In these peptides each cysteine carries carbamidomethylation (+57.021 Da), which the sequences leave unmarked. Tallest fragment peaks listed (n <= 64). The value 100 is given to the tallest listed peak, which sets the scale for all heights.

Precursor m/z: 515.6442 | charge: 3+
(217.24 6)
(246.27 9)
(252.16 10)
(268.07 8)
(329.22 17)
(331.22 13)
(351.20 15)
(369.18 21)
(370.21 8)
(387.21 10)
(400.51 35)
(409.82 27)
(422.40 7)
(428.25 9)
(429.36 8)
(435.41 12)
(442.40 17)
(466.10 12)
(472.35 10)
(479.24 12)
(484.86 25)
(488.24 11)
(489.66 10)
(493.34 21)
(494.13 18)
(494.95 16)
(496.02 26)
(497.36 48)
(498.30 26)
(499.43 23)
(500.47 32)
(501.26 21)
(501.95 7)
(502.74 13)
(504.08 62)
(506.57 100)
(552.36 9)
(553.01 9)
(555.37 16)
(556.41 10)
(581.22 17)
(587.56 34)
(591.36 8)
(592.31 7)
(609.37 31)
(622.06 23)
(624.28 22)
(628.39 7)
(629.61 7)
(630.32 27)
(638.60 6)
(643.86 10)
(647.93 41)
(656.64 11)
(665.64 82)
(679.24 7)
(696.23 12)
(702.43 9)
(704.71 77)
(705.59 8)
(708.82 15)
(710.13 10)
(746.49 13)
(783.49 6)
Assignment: HNIRPKPFIIPGR (confident)
PTMs: none | Monoisotopic mass: 1543.9100 Da | Mass error: +0.5 ppm | Intensity explained: 19% | Species: Mus musculus
Labelled peaks: 252.16 b2; 329.22 y3; 400.51 y7(2+); 422.40 b7(2+); 442.40 y4; 496.02 b8(2+); 552.36 b9(2+); 555.37 y5; 638.60 y11-18(2+); 702.43 y6; 704.71 y12(2+); 746.49 b6

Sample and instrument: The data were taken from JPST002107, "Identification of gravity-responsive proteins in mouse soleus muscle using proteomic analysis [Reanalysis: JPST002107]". Sampled organism(s): Mus musculus. Cleaved with trypsin. Instrument: LTQ Orbitrap Elite. Low-resolution MS/MS; allow 0.5 m/z on fragment masses.